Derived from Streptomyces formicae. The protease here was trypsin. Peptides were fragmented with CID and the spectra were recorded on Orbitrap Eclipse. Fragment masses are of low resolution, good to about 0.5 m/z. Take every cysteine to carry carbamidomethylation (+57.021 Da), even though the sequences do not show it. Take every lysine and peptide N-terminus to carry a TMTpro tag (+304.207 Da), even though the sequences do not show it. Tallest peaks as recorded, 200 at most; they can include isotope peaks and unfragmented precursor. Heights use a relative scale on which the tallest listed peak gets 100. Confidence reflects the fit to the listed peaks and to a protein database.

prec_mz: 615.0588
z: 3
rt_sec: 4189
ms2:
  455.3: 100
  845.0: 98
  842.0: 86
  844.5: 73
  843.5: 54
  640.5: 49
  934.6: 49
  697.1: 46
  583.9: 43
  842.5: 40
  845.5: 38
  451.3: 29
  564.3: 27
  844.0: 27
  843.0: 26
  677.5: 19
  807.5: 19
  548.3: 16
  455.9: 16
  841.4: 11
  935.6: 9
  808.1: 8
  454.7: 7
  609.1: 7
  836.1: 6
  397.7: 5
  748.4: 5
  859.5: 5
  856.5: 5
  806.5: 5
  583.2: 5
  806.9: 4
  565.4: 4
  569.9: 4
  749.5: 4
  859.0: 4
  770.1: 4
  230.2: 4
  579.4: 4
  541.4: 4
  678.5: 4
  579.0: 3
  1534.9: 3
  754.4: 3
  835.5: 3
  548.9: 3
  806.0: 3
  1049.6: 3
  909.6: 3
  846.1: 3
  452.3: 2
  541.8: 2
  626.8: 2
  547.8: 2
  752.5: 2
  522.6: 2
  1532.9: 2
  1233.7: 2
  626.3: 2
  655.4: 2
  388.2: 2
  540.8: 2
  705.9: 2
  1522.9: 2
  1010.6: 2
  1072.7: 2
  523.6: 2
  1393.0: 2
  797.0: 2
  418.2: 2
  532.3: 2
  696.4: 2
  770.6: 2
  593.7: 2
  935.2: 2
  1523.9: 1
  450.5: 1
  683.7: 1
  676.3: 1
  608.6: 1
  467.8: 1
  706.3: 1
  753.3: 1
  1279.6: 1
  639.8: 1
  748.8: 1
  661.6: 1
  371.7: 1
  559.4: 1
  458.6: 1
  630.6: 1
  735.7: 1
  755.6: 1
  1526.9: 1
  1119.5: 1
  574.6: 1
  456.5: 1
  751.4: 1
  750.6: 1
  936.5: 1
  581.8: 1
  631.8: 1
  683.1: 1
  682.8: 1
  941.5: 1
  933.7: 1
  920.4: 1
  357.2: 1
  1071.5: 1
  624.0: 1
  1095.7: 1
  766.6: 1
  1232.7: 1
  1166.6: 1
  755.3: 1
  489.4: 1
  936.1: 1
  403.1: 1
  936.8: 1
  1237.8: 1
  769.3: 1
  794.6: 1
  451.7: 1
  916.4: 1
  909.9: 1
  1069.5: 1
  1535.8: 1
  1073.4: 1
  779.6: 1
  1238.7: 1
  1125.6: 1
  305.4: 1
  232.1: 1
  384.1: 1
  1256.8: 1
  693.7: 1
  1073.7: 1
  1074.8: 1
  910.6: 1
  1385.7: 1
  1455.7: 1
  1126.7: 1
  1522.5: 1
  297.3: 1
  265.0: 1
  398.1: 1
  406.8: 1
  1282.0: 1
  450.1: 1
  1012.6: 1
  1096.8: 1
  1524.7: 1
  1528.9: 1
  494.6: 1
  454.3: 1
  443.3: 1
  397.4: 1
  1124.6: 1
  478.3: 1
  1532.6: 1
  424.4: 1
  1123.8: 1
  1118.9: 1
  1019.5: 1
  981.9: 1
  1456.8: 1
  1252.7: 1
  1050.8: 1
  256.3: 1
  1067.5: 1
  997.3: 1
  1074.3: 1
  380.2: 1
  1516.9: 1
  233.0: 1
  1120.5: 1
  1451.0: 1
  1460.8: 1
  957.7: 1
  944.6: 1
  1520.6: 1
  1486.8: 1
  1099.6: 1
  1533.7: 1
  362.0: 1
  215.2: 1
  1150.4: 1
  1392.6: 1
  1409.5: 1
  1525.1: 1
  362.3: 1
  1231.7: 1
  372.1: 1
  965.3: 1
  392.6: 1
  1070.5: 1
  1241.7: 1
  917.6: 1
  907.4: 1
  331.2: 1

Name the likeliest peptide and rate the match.
GKDWALIK
ID confidence: firm
Runners-up: n/a

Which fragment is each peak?
  397.7 b2^2
  451.3 y1
  455.3 b3^2
  548.3 b4^2
  564.3 y2
  565.4 y2 13C
  583.9 b5^2
  640.5 b6^2
  677.5 y3
  678.5 y3 13C
  697.1 b7^2
  748.4 y4
  909.6 b3
  934.6 y5
  1049.6 y6